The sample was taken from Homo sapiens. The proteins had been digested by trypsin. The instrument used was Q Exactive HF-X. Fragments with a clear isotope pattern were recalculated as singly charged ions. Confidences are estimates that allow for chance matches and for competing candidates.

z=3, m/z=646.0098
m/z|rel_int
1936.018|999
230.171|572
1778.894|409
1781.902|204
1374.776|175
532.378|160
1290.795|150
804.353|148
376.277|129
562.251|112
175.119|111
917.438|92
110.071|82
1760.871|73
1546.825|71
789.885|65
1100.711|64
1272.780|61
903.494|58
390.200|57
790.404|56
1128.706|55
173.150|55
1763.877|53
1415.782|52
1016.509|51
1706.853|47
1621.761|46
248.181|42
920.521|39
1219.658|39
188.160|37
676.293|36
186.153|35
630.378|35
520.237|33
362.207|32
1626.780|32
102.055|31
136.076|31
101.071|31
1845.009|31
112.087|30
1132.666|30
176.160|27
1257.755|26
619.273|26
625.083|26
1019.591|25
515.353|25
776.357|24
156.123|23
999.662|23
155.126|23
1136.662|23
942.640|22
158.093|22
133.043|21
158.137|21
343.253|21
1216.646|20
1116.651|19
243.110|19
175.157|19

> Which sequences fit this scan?
[+229.1629]-C[+57.0215]GDGGQLVLC[+57.0215]DRK[+229.1629], probability 99%

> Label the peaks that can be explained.
* 101.071 = imm. Q
* 112.087 = imm. R-NH3
* 133.043 = imm. C(cam)
* 230.171 = tag ion
* 243.110 = int. GGQ
* 362.207 = a1
* 376.277 = y1
* 390.200 = b1
* 515.353 = y2-NH3
* 532.378 = y2
* 562.251 = b3
* 619.273 = b4
* 630.378 = y3-NH3
* 676.293 = b5
* 776.357 = a6
* 790.404 = y4-NH3
* 804.353 = b6
* 903.494 = y5-NH3
* 917.438 = b7
* 920.521 = y5
* 1016.509 = b8
* 1019.591 = y6
* 1132.666 = y7
* 1374.776 = y10
* 1546.825 = y12
* 1936.018 = precursor

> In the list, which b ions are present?
b1, b3, b4, b5, b6, b7 and b8.

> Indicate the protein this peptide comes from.
Histone-lysine N-methyltransferase NSD2 (NSD2, O96028), residues 1245 to 1257.

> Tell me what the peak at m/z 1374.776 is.
The signal at m/z 1374.776 corresponds to y10, namely the last 10 residues (GGQLVLCDRK), charge 1+.

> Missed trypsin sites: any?
1 skipped, after R12.